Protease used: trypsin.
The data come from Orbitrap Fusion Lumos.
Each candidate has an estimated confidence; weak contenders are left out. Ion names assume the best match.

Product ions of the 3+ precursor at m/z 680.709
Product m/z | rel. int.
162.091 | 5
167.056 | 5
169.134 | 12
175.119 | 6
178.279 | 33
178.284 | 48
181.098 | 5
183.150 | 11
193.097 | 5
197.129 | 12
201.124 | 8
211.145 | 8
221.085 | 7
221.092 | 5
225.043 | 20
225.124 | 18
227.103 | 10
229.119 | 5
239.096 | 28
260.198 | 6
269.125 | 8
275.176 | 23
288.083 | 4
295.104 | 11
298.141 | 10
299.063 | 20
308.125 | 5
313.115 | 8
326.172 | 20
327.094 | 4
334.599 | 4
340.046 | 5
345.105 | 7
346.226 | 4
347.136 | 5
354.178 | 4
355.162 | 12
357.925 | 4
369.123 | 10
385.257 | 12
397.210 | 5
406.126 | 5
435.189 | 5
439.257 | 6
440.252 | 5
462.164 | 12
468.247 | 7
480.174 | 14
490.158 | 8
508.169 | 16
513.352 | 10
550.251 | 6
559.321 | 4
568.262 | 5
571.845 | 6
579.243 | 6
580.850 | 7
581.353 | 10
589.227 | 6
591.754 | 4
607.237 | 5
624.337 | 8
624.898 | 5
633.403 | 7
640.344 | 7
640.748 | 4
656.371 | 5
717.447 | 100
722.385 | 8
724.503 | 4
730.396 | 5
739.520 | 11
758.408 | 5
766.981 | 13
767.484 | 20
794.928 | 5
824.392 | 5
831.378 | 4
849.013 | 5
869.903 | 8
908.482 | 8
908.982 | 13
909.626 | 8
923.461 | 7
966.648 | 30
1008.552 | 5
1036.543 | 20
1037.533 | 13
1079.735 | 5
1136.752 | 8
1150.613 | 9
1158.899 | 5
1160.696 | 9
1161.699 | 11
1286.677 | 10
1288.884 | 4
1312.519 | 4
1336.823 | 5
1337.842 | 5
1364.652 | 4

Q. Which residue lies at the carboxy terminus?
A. Arginine (R)

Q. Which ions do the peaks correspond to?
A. 175.119 (y1), 288.083 (b3), 298.141 (int PAE), 327.094 (b4-H2O), 345.105 (b4), 355.162 (int PAEG), 385.257 (y3), 397.210 (int VPAE), 435.189 (int DGYV), 468.247 (int PAEGI), 480.174 (a5), 490.158 (b5-H2O), 508.169 (b5), 513.352 (y4), 579.243 (a6), 589.227 (b6-H2O), 607.237 (b6), 633.403 (y12++), 717.447 (y14++), 739.520 (y6), 766.981 (y15++), 767.484 (y15++ isotope), 909.626 (y8), 966.648 (y9), 1079.735 (y10), 1136.752 (y11), 1336.823 (y13)

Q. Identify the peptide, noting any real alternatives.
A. {"DGDGYVPAEGIGAVLLKPLR": "almost certain, 99%"}

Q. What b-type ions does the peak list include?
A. b3, b4, b5 and b6.

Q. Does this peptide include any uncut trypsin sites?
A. No missed cleavages.

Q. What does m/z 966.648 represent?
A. Assignment for m/z 966.648: y9, i.e. the last 9 residues (GAVLLKPLR), charge 1+.

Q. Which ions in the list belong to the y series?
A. y1, y3, y4, y6, y8, y9, y10, y11, y12, y13, y14 and y15.